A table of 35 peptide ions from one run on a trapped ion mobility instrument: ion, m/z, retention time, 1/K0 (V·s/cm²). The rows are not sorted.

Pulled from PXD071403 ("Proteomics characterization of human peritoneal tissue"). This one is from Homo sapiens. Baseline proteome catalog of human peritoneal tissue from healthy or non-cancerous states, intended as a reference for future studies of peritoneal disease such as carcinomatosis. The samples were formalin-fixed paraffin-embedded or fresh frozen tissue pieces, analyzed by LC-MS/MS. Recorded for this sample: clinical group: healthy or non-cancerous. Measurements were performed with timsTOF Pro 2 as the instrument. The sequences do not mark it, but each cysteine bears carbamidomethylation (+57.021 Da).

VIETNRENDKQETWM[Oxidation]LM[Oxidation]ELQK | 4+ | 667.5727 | 31.1 min | 0.872
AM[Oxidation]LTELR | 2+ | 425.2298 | 17.9 min | 0.772
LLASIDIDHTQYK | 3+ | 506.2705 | 33.1 min | 0.763
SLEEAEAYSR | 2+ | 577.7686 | 18.6 min | 0.874
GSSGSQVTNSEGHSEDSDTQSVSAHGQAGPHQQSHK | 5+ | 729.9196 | 5.8 min | 0.932
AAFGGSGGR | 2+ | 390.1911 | 4.7 min | 0.725
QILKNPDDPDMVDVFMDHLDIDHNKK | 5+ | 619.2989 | 65.1 min | 0.882
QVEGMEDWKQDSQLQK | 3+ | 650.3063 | 30.6 min | 0.814
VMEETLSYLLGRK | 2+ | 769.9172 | 61.2 min | 1.081
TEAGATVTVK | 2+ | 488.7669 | 7.1 min | 0.819
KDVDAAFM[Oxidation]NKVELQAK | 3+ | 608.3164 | 26.1 min | 0.886
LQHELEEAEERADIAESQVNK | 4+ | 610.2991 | 44.5 min | 0.855
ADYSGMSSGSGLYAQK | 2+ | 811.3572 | 27.7 min | 1.036
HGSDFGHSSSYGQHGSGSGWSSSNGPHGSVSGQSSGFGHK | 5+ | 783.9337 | 15.2 min | 0.958
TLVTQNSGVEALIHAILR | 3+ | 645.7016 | 84.7 min | 0.923
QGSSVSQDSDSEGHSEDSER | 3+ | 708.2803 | 5.1 min | 0.837
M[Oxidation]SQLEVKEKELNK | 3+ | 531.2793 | 9.9 min | 0.782
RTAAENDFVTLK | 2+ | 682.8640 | 24.7 min | 0.969
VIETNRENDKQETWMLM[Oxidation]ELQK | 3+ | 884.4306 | 46.9 min | 0.994
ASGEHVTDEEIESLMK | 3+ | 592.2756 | 48.1 min | 0.796
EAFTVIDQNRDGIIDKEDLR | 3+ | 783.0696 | 45.2 min | 0.947
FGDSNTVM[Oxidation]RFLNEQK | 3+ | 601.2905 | 45.4 min | 0.832
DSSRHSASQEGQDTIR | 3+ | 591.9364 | 4.9 min | 0.808
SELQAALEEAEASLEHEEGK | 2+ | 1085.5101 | 74.1 min | 1.250
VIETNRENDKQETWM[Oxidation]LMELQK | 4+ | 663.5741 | 40.9 min | 0.869
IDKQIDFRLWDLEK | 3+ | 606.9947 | 59.1 min | 0.856
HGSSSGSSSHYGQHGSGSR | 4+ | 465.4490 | 1.4 min | 0.759
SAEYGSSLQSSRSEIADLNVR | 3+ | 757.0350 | 41.5 min | 1.000
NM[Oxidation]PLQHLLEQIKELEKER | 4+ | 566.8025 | 70.2 min | 0.814
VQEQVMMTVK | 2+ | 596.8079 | 24.4 min | 0.909
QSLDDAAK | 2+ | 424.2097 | 5.1 min | 0.781
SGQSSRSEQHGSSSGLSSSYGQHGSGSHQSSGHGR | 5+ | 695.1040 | 4.5 min | 0.907
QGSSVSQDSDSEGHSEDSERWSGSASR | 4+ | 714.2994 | 11.0 min | 0.897
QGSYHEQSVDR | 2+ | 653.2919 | 4.7 min | 0.896
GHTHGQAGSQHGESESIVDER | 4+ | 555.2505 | 5.7 min | 0.856